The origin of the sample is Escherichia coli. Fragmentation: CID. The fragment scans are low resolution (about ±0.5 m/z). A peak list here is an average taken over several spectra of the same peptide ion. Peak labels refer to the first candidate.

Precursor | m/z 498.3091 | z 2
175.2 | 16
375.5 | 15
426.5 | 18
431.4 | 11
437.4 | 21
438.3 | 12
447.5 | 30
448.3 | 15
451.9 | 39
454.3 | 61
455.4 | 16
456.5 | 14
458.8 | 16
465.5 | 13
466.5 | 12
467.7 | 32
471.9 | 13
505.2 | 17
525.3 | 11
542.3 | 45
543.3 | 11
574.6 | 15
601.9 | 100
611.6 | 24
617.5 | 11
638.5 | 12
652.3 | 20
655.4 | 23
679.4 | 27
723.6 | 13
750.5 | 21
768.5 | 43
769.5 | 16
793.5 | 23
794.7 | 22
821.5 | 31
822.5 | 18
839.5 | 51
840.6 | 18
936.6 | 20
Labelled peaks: 454.3 is b4 | 839.5 is y8 | 542.3 is y5 | 768.5 is y7 | 821.5 is b8 | 679.4 is b6 | 793.5 is a8 | 655.4 is y6 | 750.5 is b7 | 840.6 is y8 M+1 | 175.2 is y1 | 455.4 is b4 M+1 | 769.5 is y7 M+1 | 543.3 is y5 M+1 | 525.3 is y5-NH3
Plausible peptides: {"RAILPQAAR": 0.99}
Calculated mass: 994.6036 Da | Intensity explained: 44% | Backbone bonds with an ion: 7 of 8 | Residues the ladder does not order: P5-Q6